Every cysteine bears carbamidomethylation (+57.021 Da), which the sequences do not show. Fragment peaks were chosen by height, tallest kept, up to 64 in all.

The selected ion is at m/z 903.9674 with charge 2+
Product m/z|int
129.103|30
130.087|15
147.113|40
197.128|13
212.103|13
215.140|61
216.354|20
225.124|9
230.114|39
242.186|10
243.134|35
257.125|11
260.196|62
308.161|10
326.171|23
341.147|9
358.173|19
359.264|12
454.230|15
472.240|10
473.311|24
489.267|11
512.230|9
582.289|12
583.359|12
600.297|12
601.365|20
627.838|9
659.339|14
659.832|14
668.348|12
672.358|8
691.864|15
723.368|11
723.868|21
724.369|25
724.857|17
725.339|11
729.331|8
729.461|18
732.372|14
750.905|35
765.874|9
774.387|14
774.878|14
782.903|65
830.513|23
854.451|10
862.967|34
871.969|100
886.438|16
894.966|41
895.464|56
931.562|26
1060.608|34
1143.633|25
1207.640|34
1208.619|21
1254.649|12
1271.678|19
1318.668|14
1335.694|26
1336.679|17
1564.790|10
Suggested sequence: EITQQM[Oxidation]ETTKQNVLK
Probability: 99%
Modifications: oxidation on M6
Cleavages seen: 13 of 14
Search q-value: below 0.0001
Source protein: ATP synthase subunit b, chloroplastic (atpF, D1J795)
Position in protein: 85-99
Organism: Ectocarpus siliculosus
Order taken from the database: E1-I2
Interpreted peaks:
| m/z | ion |
|---|---|
| 147.113 | y1 |
| 260.196 | y2 |
| 359.264 | y3 |
| 473.311 | y4 |
| 601.365 | y5 |
| 729.461 | y6 |
| 830.513 | y7 |
| 931.562 | y8 |
| 1060.608 | y9 |
| 1207.640 | y10 |
| 1335.694 | y11 |
| 668.348 | y11++ |
| 732.372 | y12++ |
| 1564.790 | y13 |
| 782.903 | y13++ |
| 243.134 | b2 |
| 472.240 | b4 |
| 600.297 | b5 |
| 774.387 | b13++ |
| 129.103 | y1-H2O |
| 130.087 | y1-NH3 |
| 242.186 | y2-H2O |
| 1143.633 | y10-CH4SO |
| 1318.668 | y11-NH3 |
| 659.339 | y11-H2O++ |
| 659.832 | y11-NH3++ |
| 723.368 | y12-H2O++ |
| 723.868 | y12-NH3++ |
| 750.905 | y13-CH4SO++ |
| 225.124 | b2-H2O |
| 326.171 | b3-H2O |
| 454.230 | b4-H2O |
| 582.289 | b5-H2O |
| 729.331 | b6-H2O |
| 765.874 | b13-NH3++ |
| 215.140 | a2 |
| 871.969 | parent-CH4SO++ |
| 894.966 | parent-H2O++ |
| 895.464 | parent-NH3++ |
| 212.103 | int TQ-H2O |
| 230.114 | int TQ |
| 257.125 | int QQ |
| 358.173 | int TQQ |
| 724.369 | y12-NH3++ M+1 |

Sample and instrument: The sample originates from Ectocarpus siliculosus. Digestion protease: trypsin. Fragment spectra were generated by HCD and measured on Q Exactive HF-X.